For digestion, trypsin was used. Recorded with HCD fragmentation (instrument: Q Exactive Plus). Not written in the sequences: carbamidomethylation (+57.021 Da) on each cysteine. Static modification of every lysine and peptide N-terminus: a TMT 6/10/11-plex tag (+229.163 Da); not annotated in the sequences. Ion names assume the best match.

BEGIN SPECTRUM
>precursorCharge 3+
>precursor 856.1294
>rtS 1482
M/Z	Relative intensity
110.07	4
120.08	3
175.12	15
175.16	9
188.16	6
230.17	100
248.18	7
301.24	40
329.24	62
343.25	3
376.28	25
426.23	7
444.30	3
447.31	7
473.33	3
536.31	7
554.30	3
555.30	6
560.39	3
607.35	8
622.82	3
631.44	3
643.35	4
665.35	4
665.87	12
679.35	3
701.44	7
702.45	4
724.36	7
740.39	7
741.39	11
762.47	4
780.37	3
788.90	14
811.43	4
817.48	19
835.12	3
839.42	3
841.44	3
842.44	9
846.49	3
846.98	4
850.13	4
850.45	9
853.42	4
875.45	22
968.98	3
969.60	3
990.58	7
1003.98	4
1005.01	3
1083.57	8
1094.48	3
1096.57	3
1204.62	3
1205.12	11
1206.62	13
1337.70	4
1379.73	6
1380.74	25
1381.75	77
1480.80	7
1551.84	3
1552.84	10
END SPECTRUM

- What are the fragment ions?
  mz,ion
230.17,whole tag
376.28,y1
875.45,y13++
817.48,b3
788.90,b9++
665.87,b7++
850.45,p-NH3+++
990.58,y7
447.31,y2
724.36,y11-NH3++
702.45,b2
850.13,p-H2O+++
762.47,y5
1003.98,b13++
853.42,b10++
560.39,y3
631.44,y4
780.37,b9-NH3++

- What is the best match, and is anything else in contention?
  - KDDERIDMDEVMAIAK (0.99)

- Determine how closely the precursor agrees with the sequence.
  Calc. m/z 856.1323, error -3.4 ppm.